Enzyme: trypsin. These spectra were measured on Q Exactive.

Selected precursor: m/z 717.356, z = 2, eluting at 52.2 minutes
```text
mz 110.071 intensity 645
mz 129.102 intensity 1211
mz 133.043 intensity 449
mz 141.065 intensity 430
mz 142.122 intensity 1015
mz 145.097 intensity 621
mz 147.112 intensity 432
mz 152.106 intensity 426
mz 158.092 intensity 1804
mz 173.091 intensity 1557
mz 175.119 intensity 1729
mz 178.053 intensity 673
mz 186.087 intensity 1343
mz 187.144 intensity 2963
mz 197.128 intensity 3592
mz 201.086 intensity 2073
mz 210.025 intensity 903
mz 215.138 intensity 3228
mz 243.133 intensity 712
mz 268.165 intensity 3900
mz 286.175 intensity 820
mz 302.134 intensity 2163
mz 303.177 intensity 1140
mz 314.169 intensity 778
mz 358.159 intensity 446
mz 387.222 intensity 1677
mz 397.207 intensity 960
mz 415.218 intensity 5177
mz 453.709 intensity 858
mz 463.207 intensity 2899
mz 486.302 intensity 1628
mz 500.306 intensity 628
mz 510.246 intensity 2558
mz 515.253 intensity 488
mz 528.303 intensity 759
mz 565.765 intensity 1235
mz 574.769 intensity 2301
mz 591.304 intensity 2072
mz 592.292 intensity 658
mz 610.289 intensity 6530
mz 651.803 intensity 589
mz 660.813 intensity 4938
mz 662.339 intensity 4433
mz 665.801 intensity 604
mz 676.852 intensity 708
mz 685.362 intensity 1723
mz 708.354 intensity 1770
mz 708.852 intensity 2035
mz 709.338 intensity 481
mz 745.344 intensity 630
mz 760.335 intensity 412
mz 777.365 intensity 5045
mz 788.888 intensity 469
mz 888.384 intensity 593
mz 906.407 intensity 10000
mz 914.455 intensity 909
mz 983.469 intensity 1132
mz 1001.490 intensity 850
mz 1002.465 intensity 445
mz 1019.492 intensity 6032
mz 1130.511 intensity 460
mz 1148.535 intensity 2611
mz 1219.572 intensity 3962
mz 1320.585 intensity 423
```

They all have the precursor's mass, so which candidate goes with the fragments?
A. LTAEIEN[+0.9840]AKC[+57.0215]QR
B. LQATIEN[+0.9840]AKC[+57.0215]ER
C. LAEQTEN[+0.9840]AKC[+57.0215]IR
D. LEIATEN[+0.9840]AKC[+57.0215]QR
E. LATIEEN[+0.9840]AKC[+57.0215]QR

Option A. Matched b and y ions by option: 19 for A, 3 for B, 3 for C, 11 for D and 13 for E.

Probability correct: 99%
Ions assigned: 906.407 y7 | 610.289 y10++ | 1019.492 y8 | 415.218 b4 | 777.365 y6 | 660.813 y11++ | 662.339 y5 | 1219.572 y10 | 268.165 b3-H2O | 197.128 b2-H2O | 215.138 b2 | 187.144 a2 | 463.207 y3 | 1148.535 y9 | 510.246 y8++ | 574.769 y9++ | 302.134 int(TAE) | 201.086 int(AE) | 591.304 y4 | 708.852 prec-H2O++ isotope | 158.092 y1-NH3 | 708.354 prec-H2O++ | 175.119 y1 | 387.222 a4 | 173.091 int(TA) | 565.765 y9-H2O++ | 303.177 y2 | 397.207 b4-H2O | 453.709 y7++ | 1001.490 y8-H2O | 286.175 b3 | 314.169 int(AEI) | 528.303 b5 | 243.133 int(EI) | 500.306 a5 | 145.097 int(TA-CO) | 651.803 y11-H2O++ | 133.043 C(cam) immonium | 358.159 int(IEN[+0.9840]) | 1002.465 y8-NH3 | 760.335 y6-NH3